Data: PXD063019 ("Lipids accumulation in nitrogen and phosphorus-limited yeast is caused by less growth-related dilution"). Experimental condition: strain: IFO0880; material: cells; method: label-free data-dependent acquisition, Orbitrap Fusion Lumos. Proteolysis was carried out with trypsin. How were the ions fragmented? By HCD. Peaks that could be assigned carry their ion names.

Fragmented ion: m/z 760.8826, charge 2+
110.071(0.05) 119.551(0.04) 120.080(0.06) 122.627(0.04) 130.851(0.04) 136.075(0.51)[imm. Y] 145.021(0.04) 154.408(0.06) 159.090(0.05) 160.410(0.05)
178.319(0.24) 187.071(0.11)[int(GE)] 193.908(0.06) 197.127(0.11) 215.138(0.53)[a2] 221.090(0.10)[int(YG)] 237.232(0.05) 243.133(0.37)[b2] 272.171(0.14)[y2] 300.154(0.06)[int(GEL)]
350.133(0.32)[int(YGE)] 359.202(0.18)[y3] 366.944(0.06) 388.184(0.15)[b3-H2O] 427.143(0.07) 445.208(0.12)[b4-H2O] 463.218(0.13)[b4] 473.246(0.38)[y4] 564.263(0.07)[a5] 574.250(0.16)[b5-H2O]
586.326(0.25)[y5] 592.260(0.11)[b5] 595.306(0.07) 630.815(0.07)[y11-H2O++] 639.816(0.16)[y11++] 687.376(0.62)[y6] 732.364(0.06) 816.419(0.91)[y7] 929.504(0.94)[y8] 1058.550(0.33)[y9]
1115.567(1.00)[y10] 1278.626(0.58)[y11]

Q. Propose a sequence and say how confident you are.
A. ELYGELETINSPR, very strong

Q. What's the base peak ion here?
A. The identity of the m/z 1115.567 peak is y10: the last 10 residues (GELETINSPR), charge 1+.

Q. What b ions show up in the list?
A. b2, b4 and b5.